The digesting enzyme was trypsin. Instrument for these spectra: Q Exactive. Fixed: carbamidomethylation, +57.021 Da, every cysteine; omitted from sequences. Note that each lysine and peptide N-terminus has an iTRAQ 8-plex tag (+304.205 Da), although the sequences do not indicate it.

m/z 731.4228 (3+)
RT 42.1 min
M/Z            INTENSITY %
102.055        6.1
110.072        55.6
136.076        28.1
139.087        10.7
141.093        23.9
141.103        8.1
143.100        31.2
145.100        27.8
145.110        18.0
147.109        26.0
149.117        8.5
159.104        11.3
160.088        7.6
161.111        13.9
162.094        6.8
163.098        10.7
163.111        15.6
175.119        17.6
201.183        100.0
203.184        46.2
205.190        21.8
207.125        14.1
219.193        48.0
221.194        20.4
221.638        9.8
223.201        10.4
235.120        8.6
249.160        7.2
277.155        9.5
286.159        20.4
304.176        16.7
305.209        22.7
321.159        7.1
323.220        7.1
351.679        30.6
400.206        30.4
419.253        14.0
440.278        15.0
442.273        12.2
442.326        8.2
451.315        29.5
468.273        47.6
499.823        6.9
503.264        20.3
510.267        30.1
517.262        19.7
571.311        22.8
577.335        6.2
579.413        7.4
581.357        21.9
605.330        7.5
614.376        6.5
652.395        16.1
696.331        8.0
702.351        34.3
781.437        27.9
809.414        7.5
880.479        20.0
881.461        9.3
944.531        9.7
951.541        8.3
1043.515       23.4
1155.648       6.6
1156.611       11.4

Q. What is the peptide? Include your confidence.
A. YLAEVAAGDDKK - confident, 99%

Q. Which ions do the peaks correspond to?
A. {"468.273": "b1", "451.315": "y1", "136.076": "imm(Y)", "781.437": "b4", "305.209": "intact tag", "581.357": "b2", "652.395": "b3", "440.278": "a1", "951.541": "b6", "499.823": "y3++", "577.335": "y5-NH3++", "102.055": "imm(E)"}
Likely co-fragmented peptide: HEMPPHIYAIADTAYR (3+, m/z 730.37): y1 175.119, y4 510.267, b2 571.311, y6 696.331, b3 702.351, y7 809.414, y9 1043.515